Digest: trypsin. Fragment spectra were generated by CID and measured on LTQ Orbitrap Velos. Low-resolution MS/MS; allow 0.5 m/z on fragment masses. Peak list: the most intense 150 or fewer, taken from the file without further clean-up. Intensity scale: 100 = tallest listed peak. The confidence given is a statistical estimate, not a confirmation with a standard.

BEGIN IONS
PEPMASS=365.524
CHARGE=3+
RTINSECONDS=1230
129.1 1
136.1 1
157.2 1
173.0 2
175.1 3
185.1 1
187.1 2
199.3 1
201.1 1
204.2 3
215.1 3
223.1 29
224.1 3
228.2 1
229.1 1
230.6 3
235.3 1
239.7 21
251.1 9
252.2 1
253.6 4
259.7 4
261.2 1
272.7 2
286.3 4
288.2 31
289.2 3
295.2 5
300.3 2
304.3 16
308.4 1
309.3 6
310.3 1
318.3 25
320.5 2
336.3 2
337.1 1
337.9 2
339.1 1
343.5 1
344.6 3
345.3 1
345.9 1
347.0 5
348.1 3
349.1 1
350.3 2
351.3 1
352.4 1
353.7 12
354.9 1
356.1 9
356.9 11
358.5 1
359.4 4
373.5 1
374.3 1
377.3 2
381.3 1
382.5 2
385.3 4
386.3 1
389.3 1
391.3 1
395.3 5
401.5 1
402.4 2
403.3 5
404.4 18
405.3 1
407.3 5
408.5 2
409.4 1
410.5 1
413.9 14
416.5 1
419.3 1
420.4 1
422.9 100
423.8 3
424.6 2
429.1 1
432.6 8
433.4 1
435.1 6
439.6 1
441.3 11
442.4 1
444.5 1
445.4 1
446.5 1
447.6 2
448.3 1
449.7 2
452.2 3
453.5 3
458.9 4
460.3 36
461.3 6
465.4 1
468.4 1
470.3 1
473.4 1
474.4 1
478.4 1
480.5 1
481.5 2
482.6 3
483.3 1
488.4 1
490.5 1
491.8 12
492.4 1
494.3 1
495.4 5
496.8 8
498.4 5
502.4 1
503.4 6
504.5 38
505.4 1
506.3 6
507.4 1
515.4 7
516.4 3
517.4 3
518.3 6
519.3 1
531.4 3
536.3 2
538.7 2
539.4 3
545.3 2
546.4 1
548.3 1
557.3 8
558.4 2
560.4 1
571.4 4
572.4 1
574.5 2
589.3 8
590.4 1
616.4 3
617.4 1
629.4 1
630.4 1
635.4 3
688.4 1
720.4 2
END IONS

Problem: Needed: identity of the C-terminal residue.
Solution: Arginine, written R.

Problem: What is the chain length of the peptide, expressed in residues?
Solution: The peptide has 9 residues.

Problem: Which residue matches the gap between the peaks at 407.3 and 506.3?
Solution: They sit 99.0 apart, and that matches valine (V) (residue mass 99.1).

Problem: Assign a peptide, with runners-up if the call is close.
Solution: SYRVEGDLR
Confidence: 99%

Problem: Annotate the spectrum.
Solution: 422.9 y7(2+), 504.5 y8(2+), 460.3 y4, 288.2 y2, 223.1 a2, 318.3 b5(2+), 404.4 b7(2+), 413.9 y7-18(2+), 251.1 b2, 589.3 y5, 506.3 b4, 461.3 y4+i, 403.3 y3, 407.3 b3, 295.2 y5(2+), 385.3 y3-18, 635.4 b5, 175.1 y1, 507.4 b4+i, 386.3 y3-18+i, 590.4 y5+i